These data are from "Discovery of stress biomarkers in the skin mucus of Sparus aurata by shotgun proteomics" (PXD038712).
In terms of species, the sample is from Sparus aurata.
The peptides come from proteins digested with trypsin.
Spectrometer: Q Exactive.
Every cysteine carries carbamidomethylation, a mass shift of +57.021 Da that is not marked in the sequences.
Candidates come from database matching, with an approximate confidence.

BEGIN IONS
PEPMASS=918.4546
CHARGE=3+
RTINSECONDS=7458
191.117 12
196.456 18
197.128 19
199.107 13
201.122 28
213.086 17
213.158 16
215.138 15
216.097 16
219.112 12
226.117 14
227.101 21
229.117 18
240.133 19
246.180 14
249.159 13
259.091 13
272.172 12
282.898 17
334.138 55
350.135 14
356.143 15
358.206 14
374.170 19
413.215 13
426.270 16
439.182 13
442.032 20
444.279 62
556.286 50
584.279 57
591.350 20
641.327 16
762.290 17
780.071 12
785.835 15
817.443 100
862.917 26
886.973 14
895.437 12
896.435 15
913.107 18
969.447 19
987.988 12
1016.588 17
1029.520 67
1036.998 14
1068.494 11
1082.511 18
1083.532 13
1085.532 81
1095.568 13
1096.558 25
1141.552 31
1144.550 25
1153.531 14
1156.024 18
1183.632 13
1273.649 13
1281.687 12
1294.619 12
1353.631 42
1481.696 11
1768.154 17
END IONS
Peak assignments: 191.12 = a2 | 199.11 = int PT | 201.12 = int TV | 213.09 = int DP | 219.11 = b2 | 227.10 = int PE | 229.12 = int DL | 246.18 = y2 | 259.09 = int EE | 334.14 = b3 | 374.17 = int PEF | 413.22 = int PPFA | 426.27 = y4-H2O | 439.18 = int PDPE | 444.28 = y4 | 556.29 = a5 | 584.28 = b5 | 591.35 = y5 | 641.33 = int PPFAVE | 817.44 = y7 | 862.92 = b15++ | 1029.52 = y9 | 1037.00 = y18++ | 1085.53 = y19++ | 1095.57 = b10 | 1144.55 = y10 | 1353.63 = b12 | 1481.70 = b13
Call: AFDLHPPFAVEEQKDPDPEFPTVK 0.99
Mods: none | Chemical formula: C128H185N29O39 | Theoretical neutral mass: 2752.3384 Da | Bonds covered: 13 of 23 | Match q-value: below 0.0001 | Protein match: Phosphoglucomutase 2 (PGM2, A0A671TY70) | Protein positions: 284-307 | Measured neutral mass: 2752.342 Da | Order not shown by the fragments: A1-F2, L4-H5, P7-V10, P16-D17, P18-E19, P21-T22, V23-K24